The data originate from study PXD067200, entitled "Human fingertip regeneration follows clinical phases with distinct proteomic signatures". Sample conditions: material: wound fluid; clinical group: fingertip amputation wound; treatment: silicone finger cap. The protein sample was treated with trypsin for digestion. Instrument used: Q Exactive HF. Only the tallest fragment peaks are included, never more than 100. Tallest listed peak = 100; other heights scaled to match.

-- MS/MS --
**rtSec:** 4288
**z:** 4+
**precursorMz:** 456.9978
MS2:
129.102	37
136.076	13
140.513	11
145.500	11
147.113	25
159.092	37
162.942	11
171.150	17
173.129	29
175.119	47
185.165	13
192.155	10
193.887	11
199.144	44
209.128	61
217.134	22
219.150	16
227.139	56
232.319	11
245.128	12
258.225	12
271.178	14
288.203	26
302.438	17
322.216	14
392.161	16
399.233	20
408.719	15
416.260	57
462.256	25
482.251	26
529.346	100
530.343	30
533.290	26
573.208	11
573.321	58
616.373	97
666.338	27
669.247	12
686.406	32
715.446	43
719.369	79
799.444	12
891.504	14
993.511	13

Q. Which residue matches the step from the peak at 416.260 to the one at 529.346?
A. Peak-to-peak difference 113.086; matches leucine or isoleucine (L/I), residue mass 113.084.

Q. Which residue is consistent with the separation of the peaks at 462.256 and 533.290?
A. Taking the difference yields 71.034, in agreement with alanine (A), residue mass 71.037.

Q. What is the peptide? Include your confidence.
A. ARPHAWPFM[Oxidation]VSLQLR 99%

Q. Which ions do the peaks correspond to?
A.
mz,ion
159.092,imm W
175.119,y1
217.134,internal PF-CO
245.128,internal PF
271.178,y2-NH3
288.203,y2
392.161,internal PFM[Oxidation]
399.233,y3-NH3
408.719,b7^2
416.260,y3
462.256,b4
482.251,b8^2
529.346,y4
533.290,b5
616.373,y5
715.446,y6
719.369,b6

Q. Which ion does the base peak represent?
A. m/z 529.346 is identified as y4, representing the last 4 residues (LQLR), charge 1+.

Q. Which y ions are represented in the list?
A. y1, y2, y3, y4, y5 and y6.